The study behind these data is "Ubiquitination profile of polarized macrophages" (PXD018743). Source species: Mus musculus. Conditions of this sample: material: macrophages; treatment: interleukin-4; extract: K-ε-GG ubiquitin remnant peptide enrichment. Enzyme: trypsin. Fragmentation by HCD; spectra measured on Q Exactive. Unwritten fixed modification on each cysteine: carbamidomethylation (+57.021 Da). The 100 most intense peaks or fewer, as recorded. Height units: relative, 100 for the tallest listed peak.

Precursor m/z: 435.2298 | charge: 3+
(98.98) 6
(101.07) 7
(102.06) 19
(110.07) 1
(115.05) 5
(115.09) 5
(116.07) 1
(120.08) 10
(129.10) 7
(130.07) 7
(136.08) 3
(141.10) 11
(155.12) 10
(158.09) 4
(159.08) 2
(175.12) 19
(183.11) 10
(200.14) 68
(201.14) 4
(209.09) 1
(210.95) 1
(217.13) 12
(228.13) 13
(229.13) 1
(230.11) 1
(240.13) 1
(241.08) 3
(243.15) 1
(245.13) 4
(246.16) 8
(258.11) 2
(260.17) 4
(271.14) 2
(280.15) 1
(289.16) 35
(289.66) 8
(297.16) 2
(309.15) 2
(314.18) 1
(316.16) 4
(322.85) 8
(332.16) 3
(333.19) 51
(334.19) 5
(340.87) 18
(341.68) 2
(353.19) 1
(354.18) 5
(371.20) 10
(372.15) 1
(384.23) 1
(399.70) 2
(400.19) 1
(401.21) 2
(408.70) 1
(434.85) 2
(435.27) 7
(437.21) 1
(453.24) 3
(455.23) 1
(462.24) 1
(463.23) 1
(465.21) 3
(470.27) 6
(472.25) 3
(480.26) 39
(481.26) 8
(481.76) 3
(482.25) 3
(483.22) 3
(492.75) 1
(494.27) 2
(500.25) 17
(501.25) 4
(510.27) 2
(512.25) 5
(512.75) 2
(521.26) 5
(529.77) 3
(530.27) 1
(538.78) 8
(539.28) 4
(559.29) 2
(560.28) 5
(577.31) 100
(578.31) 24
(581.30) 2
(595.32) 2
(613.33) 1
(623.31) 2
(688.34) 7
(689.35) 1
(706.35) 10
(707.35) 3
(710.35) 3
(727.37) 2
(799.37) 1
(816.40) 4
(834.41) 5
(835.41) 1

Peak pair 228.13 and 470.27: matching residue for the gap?
Measured gap 242.14 versus residue mass 242.14: a match to lysine (K) with a diglycine remnant of ubiquitin.

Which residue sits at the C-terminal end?
It is arginine (R).

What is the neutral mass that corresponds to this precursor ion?
Result 1302.668 Da; calc: (m/z − 1.00728) × 3.

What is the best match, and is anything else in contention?
NIK[GG]QEPFSAR 99%

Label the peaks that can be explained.
101.07 (Imm-Q), 102.06 (Imm-E), 120.08 (Imm-F), 158.09 (y1-17), 159.08 (internal-SA), 175.12 (y1), 200.14 (a2), 201.14 (a2 M+1), 217.13 (internal-PF-28), 228.13 (b2), 229.13 (y2-17), 230.11 (internal-QE-28), 245.13 (internal-PF), 246.16 (y2), 258.11 (internal-QE), 280.15 (y5-18^2), 289.16 (y5^2), 289.66 (y5^2 M+1), 316.16 (y3-17), 332.16 (internal-PFS), 333.19 (y3), 334.19 (y3 M+1), 371.20 (internal-K[GG]Q), 408.70 (y7-18^2), 453.24 (b3-17), 462.24 (y4-18), 463.23 (y4-17), 470.27 (b3), 480.26 (y4), 481.26 (y4 M+1), 500.25 (internal-K[GG]QE), 501.25 (internal-K[GG]QE M+1), 529.77 (b8^2), 530.27 (b8^2 M+1), 538.78 (y8^2), 539.28 (y8^2 M+1), 559.29 (y5-18), 560.28 (y5-17), 577.31 (y5), 578.31 (y5 M+1), 581.30 (b4-17), 595.32 (y9^2), 613.33 (internal-IK[GG]QE), 688.34 (y6-18), 706.35 (y6), 707.35 (y6 M+1), 710.35 (b5-17), 727.37 (b5), 816.40 (y7-18), 834.41 (y7), 835.41 (y7 M+1)

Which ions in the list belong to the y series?
y1, y2, y3, y4, y5, y6, y7, y8 and y9.

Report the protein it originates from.
Sterol O-acyltransferase 1 (Soat1, Q61263), residues 341 to 350.

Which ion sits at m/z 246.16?
That peak, m/z 246.16, is y2: the last 2 residues (AR), charge 1+.